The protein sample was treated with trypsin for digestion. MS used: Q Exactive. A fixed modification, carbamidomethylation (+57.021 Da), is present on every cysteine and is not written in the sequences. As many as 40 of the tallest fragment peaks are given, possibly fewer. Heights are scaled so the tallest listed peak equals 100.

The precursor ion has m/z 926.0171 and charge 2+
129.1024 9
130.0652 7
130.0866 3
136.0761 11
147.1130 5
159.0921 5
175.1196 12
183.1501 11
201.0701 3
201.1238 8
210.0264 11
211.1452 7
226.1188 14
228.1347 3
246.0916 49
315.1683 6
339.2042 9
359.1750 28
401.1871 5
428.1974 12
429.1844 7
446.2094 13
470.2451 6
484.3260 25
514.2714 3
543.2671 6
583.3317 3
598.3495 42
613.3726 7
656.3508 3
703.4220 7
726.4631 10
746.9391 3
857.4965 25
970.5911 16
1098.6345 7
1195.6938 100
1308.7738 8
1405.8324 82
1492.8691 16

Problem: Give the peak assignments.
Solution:
y1	175.1196
int. PL-28	183.1501
int. LS	201.1238
int. PL	211.1452
int. PQ	226.1188
int. NL	228.1347
b2	246.0916
int. NLS	315.1683
int. LPQ	339.2042
b3	359.1750
b4-18	428.1974
b4-17	429.1844
b4	446.2094
int. PQIM	470.2451
y4	484.3260
b5	543.2671
int. PQIML	583.3317
y10^2	598.3495
y5	613.3726
b6	656.3508
y12^2	703.4220
y6	726.4631
y13^2	746.9391
y7	857.4965
y8	970.5911
y9	1098.6345
y10	1195.6938
y11	1308.7738
y12	1405.8324
y13	1492.8691

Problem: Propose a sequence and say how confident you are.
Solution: MNLSPLPQIMLEPLVR
Chance of being right: 0.99
Alternatives: none

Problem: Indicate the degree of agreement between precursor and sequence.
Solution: The m/z should be 926.0152 in theory, so the error is +2.1 ppm.

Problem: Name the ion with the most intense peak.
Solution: The m/z 1195.6938 peak is y10, meaning the last 10 residues (PQIMLEPLVR), charge 1+.

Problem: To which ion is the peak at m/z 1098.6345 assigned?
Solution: The peak at m/z 1098.6345 is y9: the last 9 residues (QIMLEPLVR), charge 1+.

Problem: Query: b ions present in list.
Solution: b2, b3, b4, b5 and b6.